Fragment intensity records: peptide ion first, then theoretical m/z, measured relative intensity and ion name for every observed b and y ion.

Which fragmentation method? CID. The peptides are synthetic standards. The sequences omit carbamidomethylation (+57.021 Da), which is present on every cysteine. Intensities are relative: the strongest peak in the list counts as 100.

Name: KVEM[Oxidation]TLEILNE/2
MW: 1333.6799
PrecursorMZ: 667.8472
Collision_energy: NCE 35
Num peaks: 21
228.171 11 b2
262.103 33 y2
357.213 4 b3
375.187 27 y3
424.215 2 b7++
480.757 17 b8++
488.271 19 y4
504.249 5 b4
537.299 25 b9++
594.321 52 b10++
605.296 7 b5
617.314 19 y5
718.380 29 b6
730.398 4 y6
831.446 4 y7
847.423 42 b7
960.507 100 b8
978.481 3 y8
1073.591 100 b9
1107.524 2 y9
1187.634 9 b10

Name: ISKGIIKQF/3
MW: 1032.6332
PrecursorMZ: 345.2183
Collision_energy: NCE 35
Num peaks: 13
166.086 5 y1
250.166 1 b5++
268.166 5 y4++
294.145 1 y2
306.708 1 b6++
324.708 2 y5++
417.266 5 y7++
422.240 6 y3
434.784 5 b8++
460.782 100 y8++
499.324 4 b5
535.324 4 y4
705.429 1 y6

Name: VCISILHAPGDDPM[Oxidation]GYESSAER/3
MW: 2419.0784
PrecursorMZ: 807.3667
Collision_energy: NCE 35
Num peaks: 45
260.106 7 b2
373.190 6 b3
375.199 3 y3
460.222 2 b4
462.231 4 y4
496.273 1 b9++
523.216 1 y9++
549.263 18 y5
571.743 69 y10++
573.307 3 b5
582.298 3 b11++
629.256 10 y11++
639.811 7 b12++
678.305 26 y6
686.391 5 b6
688.337 5 b13++
715.280 2 y13++
761.855 17 b14++
763.807 44 y14++
790.366 12 b15++
799.325 12 y15++
823.449 6 b7
841.369 9 y7
867.855 17 y16++
871.897 13 b16++
894.487 20 b8
898.390 29 y8
924.397 25 y17++
936.419 11 b17++
979.935 3 b18++
980.939 8 y18++
991.539 1 b9
1023.451 1 b19++
1024.455 70 y19++
1045.426 6 y9
1048.561 4 b10
1058.969 7 b20++
1080.997 100 y20++
1123.491 4 b21++
1142.478 20 y10
1161.012 5 y21++
1163.588 8 b11
1257.505 5 y11
1278.615 41 b12
1526.606 3 y14

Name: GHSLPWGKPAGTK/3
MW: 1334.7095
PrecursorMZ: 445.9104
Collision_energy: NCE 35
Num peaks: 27
147.113 3 y1
195.088 32 b2
237.140 3 y5++
246.632 3 b5++
282.120 5 b3
305.182 3 y3
329.698 3 y7++
339.672 3 b6++
368.182 2 b7++
376.219 2 y4
395.204 8 b4
422.737 8 y8++
432.230 6 b8++
471.264 65 y9++
473.272 41 y5
492.257 6 b5
516.275 3 b10++
527.806 49 y10++
544.785 5 b11++
571.322 100 y11++
595.309 8 b12++
601.367 2 y6
658.388 14 y7
678.336 6 b6
735.357 8 b7
844.468 3 y8
941.520 3 y9